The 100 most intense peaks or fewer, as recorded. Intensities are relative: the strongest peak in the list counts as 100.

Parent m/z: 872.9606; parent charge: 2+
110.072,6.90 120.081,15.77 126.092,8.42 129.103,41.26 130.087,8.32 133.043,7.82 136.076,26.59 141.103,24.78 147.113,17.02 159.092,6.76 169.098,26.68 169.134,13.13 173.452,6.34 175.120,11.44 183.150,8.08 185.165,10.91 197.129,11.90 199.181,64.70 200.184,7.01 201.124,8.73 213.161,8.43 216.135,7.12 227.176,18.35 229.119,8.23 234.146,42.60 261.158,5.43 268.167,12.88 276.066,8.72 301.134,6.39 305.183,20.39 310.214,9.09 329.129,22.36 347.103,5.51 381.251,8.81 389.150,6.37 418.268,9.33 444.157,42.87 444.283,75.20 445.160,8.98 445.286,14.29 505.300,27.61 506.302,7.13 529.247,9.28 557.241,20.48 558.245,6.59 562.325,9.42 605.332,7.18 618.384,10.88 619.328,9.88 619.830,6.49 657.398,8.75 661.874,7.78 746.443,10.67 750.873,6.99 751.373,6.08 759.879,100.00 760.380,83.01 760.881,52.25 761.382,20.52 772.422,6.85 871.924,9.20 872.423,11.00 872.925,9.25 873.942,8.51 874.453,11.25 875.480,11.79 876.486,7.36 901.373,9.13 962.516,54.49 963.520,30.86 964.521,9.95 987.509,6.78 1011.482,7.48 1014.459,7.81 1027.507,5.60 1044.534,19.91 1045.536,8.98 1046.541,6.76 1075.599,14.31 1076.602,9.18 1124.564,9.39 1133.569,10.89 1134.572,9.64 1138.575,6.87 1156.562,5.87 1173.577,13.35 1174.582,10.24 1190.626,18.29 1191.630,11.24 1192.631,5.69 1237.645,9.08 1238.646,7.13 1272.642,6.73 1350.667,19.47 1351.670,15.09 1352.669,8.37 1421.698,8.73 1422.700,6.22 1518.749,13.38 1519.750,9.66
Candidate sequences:
#1 LIPAC(+57.02)DISEQISLASK (weak, 50%)
#2 LIPAC(+57.02)DLSEQISLASK (weak, 50%)
Neutral mass: 1743.907 Da
What each peak is, assuming the first:
ion	m/z
y1	147.113
y2	234.146
y3	305.183
y4	418.268
y5	505.300
y6	618.384
y7	746.443
y8	875.480
y9	962.516
y10	1075.599
y11	1190.626
y12	1350.667
y13	1421.698
y14	1518.749
y14²⁺	759.879
b2	227.176
y1-H2O	129.103
y1-NH3	130.087
y2-H2O	216.135
y14-H2O²⁺	750.873
a2	199.181
int PA-CO	141.103
int PA	169.098
int IS	201.124
int DI	229.119
int C(+57.02)D	276.066
int PAC(+57.02)	329.129
int AC(+57.02)D	347.103
int C(+57.02)DI	389.150
int PAC(+57.02)D	444.157
int PAC(+57.02)DI	557.241
immonium C(cam)	133.043
a2 M+1	200.184
int PAC(+57.02)D M+1	445.160
y5 M+1	506.302
int PAC(+57.02)DI M+1	558.245
y14-H2O²⁺ M+1	751.373
y14²⁺ M+1	760.380
y14²⁺ M+2	760.881
y14²⁺ M+3	761.382
y8 M+1	876.486
y9 M+1	963.520
y9 M+2	964.521
y10 M+1	1076.602
y11 M+1	1191.630
y11 M+2	1192.631
y12 M+1	1351.670
y12 M+2	1352.669
y13 M+1	1422.700
y14 M+1	1519.750

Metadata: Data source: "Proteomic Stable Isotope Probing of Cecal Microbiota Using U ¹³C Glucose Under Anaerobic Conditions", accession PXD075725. Sample details: organism: mouse cecal microbiota; treatment: 100% U-13C glucose labelling; medium: deoxygenated M9 medium with 0.3 g/L sodium thioglycolate; setting: anaerobic incubation. The proteins had been digested by trypsin. The spectra come from Orbitrap Fusion Lumos, and fragmentation was by HCD.